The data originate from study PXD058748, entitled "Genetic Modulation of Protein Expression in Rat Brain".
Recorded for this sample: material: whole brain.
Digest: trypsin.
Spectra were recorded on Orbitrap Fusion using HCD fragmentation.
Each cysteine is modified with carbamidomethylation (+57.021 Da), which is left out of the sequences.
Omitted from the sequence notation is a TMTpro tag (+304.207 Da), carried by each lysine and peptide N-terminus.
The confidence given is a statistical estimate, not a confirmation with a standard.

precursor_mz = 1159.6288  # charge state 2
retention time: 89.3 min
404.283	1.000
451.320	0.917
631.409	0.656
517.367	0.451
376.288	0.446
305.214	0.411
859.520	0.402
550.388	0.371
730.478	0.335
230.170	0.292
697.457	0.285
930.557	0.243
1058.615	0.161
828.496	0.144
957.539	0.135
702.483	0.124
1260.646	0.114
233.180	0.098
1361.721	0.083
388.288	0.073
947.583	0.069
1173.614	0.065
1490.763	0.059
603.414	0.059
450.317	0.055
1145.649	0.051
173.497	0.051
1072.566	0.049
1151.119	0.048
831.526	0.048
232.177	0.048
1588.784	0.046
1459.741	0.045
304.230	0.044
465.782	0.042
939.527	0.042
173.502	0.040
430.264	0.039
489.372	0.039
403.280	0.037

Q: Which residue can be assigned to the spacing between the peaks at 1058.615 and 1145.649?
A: The spacing comes out at 87.034. That corresponds to serine (S), residue mass 87.032.

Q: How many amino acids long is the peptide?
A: It contains 15 residues.

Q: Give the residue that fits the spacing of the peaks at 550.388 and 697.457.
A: A gap of 147.069 fits phenylalanine (F), residue mass 147.068.

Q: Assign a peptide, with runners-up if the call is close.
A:
1) VLNVEAQSTDEMFVK 99%

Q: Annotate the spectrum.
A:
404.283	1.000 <b1>
451.320	0.917 <y1>
631.409	0.656 <b3>
517.367	0.451 <b2>
376.288	0.446 <a1>
305.214	0.411 <tag ion>
859.520	0.402 <b5>
550.388	0.371 <y2>
730.478	0.335 <b4>
230.170	0.292 <unassigned>
697.457	0.285 <y3>
930.557	0.243 <b6>
1058.615	0.161 <b7>
828.496	0.144 <y4>
957.539	0.135 <y5>
702.483	0.124 <a4>
1260.646	0.114 <y8>
233.180	0.098 <unassigned>
1361.721	0.083 <b10>
388.288	0.073 <unassigned>
947.583	0.069 <unassigned>
1173.614	0.065 <y7>
1490.763	0.059 <b11>
603.414	0.059 <a3>
450.317	0.055 <unassigned>
1145.649	0.051 <b8>
173.497	0.051 <unassigned>
1072.566	0.049 <y6>
1151.119	0.048 <precursor-NH3++>
831.526	0.048 <a5>
232.177	0.048 <unassigned>
1588.784	0.046 <y11>
1459.741	0.045 <y10>
304.230	0.044 <unassigned>
465.782	0.042 <unassigned>
939.527	0.042 <y5-H2O>
173.502	0.040 <unassigned>
430.264	0.039 <unassigned>
489.372	0.039 <a2>
403.280	0.037 <unassigned>

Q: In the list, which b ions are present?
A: b1, b2, b3, b4, b5, b6, b7, b8, b10 and b11.